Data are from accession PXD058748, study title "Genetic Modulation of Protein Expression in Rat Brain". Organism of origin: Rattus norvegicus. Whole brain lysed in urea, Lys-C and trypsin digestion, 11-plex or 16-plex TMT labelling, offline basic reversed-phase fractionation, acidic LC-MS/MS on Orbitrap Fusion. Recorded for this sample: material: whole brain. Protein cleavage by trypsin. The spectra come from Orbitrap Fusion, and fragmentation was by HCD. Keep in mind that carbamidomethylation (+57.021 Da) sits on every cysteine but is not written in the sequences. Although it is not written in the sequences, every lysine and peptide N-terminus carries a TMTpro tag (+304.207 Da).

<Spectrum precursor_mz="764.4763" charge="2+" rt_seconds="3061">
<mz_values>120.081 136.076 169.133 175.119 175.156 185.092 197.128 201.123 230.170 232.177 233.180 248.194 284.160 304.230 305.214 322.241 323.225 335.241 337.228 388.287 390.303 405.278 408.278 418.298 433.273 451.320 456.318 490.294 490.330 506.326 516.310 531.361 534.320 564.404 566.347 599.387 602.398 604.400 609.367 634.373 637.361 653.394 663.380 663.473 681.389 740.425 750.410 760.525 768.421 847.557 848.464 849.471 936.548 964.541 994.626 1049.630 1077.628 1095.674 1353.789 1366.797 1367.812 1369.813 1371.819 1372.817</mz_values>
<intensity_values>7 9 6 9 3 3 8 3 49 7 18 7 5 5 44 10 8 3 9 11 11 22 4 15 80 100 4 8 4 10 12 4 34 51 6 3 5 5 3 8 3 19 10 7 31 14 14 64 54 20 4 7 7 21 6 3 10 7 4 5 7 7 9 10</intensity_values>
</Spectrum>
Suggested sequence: QTFSPVLK
How sure: 99%
PTMs: only the fixed ones; Monoisotopic mass: 1526.9318 Da; Explained intensity: 70%; Protein: Rho guanine nucleotide exchange factor 11 (Arhgef11, Q9ES67); Protein positions: 1028-1035; Protein's organism: Rattus norvegicus; Observed mass: 1526.938 Da; Stretches of unproven order: none
Annotated peaks:
m/z 451.320: y(1)
m/z 564.404: y(2)
m/z 663.473: y(3)
m/z 760.525: y(4)
m/z 847.557: y(5)
m/z 994.626: y(6)
m/z 1095.674: y(7)
m/z 433.273: b(1)
m/z 534.320: b(2)
m/z 681.389: b(3)
m/z 768.421: b(4)
m/z 964.541: b(6)
m/z 1077.628: b(7)
m/z 516.310: b(2)-H2O
m/z 663.380: b(3)-H2O
m/z 750.410: b(4)-H2O
m/z 405.278: a(1)
m/z 506.326: a(2)
m/z 653.394: a(3)
m/z 740.425: a(4)
m/z 936.548: a(6)
m/z 1049.630: a(7)
m/z 169.133: int(PV-CO)
m/z 185.092: int(SP)
m/z 197.128: int(PV)
m/z 284.160: int(SPV)
m/z 120.081: imm. F
m/z 305.214: whole tag